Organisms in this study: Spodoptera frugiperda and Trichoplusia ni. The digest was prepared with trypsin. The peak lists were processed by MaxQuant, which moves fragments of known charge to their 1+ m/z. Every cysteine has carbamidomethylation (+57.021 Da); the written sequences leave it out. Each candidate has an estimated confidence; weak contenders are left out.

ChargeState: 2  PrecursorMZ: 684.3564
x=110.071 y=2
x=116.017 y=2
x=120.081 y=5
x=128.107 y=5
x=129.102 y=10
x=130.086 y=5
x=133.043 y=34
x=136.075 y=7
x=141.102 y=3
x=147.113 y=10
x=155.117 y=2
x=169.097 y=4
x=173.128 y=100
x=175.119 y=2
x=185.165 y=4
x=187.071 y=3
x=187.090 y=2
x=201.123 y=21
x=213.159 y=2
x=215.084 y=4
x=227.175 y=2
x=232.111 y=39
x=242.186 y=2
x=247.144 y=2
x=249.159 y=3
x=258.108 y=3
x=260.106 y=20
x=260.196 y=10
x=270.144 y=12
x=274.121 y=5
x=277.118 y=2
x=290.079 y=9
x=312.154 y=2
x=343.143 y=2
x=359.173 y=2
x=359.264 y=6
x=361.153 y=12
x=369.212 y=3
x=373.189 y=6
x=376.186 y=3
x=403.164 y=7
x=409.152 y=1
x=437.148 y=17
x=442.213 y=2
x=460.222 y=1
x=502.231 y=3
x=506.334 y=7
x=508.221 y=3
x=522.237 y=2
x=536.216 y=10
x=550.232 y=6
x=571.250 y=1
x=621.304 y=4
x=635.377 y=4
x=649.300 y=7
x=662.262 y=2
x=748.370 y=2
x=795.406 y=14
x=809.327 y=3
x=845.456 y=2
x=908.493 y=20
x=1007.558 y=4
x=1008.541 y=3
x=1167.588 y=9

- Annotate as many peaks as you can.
  147.113: y(1) +K
260.196: y(2) +L
359.264: y(3) +V
506.334: y(4) +F
635.377: y(5) +E
795.406: y(6) +C
908.493: y(7) +I
1007.558: y(8) +V
1167.588: y(9) +C
201.123: b(2) +TV
361.153: b(3) +C
460.222: b(4) +V
129.102: y(1)-18
130.086: y(1)-17
242.186: y(2)-18
343.143: b(3)-18
442.213: b(4)-18
173.128: a(2)
185.165: internal-VI-28
213.159: internal-VI
232.111: internal-VC-28
247.144: internal-FV
260.106: internal-VC
274.121: internal-IC
277.118: internal-EF
290.079: internal-CE
359.173: internal-VCV
373.189: internal-CVI
376.186: internal-EFV
403.164: internal-ICE
437.148: internal-CEF
502.231: internal-VICE
536.216: internal-CEFV
550.232: internal-ICEF
120.081: F immonium
133.043: C(cam) immonium

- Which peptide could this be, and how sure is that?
  TVCVICEFVLK - 0.99

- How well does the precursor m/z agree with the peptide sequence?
  Calculated m/z 684.3567 implies an error of -0.5 ppm.

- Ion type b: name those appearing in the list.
  b2, b3 and b4.

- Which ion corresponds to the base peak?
  For m/z 173.128, the assignment is a(2): the first 2 residues (TV), charge 1+, minus CO.